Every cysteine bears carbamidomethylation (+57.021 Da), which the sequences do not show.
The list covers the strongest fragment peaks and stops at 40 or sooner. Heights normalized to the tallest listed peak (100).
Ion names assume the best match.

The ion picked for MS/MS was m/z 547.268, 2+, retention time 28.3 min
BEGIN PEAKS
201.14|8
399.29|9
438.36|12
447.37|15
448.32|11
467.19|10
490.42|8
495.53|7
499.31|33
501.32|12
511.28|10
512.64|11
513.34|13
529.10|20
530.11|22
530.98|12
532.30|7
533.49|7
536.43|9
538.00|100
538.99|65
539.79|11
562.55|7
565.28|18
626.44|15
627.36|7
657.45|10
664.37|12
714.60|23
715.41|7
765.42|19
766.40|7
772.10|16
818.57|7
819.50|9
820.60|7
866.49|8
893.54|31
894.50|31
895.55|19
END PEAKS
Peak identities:
565.28,y4
664.37,y5
765.42,y6
893.54,y8
447.37,y8^2
201.14,b2
819.50,y7-17
438.36,y8-18^2
511.28,b6-18
501.32,a6
538.00,prec-18^2
766.40,y6 isotope
Peptide candidates:
1. SLGATVCETR: very strong
PTMs: only the fixed ones
Share of listed intensity explained: 38%
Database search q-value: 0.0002
Protein: MKIAA0297 protein (Tecpr2, Q6ZQE1)
Protein positions: 391-400
Measured neutral mass: 1092.521 Da

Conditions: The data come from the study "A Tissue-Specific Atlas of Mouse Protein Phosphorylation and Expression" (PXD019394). The sample was prepared from Mus musculus. Experimental condition: run type: fraction series; material: brain; extract: whole proteome, in-gel tryptic digest; fraction: 3. Protein digestion was performed with trypsin. The spectra come from LTQ Orbitrap, and fragmentation was by CID. Fragment m/z values are accurate only to about 0.5.